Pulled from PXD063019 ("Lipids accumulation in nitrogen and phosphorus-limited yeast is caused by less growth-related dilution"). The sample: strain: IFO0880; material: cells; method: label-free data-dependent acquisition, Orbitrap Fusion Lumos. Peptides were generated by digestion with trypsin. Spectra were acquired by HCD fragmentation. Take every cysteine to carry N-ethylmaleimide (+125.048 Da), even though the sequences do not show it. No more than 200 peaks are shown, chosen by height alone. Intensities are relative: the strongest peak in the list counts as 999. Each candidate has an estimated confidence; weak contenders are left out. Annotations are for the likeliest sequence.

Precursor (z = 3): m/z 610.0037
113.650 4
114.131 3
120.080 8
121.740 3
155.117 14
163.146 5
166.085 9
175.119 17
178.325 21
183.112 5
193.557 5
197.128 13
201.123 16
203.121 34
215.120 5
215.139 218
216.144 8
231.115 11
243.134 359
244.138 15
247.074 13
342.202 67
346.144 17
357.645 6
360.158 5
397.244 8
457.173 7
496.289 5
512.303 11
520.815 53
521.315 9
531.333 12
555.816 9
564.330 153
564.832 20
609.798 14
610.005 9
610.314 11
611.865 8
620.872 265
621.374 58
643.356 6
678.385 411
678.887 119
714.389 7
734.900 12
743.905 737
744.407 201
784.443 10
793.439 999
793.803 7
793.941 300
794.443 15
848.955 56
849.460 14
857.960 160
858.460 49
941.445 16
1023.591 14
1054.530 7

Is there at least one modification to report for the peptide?
No.

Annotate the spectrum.
175.12 → y1
531.33 → y4
520.82 → y9++
564.33 → y10++
620.87 → y11++
678.39 → y12++
743.91 → y13++
793.44 → y14++
857.96 → y15++
243.13 → b2
342.20 → b3
643.36 → y5-NH3
714.39 → y6-NH3
1023.59 → y9-NH3
512.30 → y9-NH3++
555.82 → y10-NH3++
611.87 → y11-H2O++
734.90 → y13-H2O++
848.96 → y15-H2O++
215.14 → a2
610.01 → prec+++
183.11 → internal-IS-H2O
197.13 → internal-PV
201.12 → internal-IS
203.12 → internal-VM-CO
231.12 → internal-VM
247.07 → internal-MD
346.14 → internal-VMD
360.16 → internal-EVM
397.24 → internal-ISPV
216.14 → a2 13C
244.14 → b2 13C
521.32 → y9++ 13C
564.83 → y10++ 13C
621.37 → y11++ 13C
678.89 → y12++ 13C
744.41 → y13++ 13C
793.94 → y14++ 13C
794.44 → y14++ 13C2
849.46 → y15-H2O++ 13C
858.46 → y15++ 13C

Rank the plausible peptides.
LEVMDISPVLAESIRR (confidence 99%)

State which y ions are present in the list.
y1, y4, y9, y10, y11, y12, y13, y14 and y15.